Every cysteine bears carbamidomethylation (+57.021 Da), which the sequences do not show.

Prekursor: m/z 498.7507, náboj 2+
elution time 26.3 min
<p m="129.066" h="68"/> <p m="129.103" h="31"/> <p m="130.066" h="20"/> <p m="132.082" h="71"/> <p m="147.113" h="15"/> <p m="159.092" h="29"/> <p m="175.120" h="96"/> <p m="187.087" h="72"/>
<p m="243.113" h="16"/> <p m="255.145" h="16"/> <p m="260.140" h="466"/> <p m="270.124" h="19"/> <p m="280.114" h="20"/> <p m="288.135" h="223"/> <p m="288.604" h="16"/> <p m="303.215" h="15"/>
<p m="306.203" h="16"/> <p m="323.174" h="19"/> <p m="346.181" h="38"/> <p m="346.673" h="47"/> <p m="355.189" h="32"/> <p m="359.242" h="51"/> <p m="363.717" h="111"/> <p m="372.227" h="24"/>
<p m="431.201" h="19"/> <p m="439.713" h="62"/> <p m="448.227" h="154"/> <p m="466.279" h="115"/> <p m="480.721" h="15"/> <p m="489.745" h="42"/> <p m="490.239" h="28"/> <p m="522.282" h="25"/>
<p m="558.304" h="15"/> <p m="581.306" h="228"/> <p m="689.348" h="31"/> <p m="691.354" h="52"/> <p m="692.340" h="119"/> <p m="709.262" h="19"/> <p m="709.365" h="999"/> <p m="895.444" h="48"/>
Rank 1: TWQDYKR (confident)
Modified residues: none
Elemental formula: C45H65N13O13
Calculated mass: 995.4825 Da
Error: +4.4 ppm
Intensity explained: 80%
Bonds covered: 6 of 6
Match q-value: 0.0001
From protein: Fibrinogen alpha chain (Fga, E9PV24)
Position in protein: 611-617
Protein's organism: Mus musculus
Annotation: imm(W) 159.09 | y1 175.12 | a2 260.14 | b2-H2O 270.12 | b2 288.14 | y2 303.22 | y5-H2O(2+) 346.18 | y5-NH3(2+) 346.67 | y5(2+) 355.19 | y6-NH3(2+) 439.71 | y6(2+) 448.23 | y3 466.28 | prec-H2O(2+) 489.75 | prec-NH3(2+) 490.24 | y4 581.31 | y5-H2O 691.35 | y5-NH3 692.34 | y5 709.37 | y6 895.44

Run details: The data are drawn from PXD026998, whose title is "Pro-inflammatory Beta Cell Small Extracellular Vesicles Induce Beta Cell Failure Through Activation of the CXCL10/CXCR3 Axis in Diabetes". Organism: Mus musculus. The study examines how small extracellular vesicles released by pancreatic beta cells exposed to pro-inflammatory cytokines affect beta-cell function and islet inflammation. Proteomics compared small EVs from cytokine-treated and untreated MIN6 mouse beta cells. Recorded for this sample: strain: MIN6; material: small extracellular vesicles from beta cells; treatment: pro-inflammatory cytokines. Cleavage enzyme: trypsin. Instrument and fragmentation method: Orbitrap Fusion Lumos, HCD.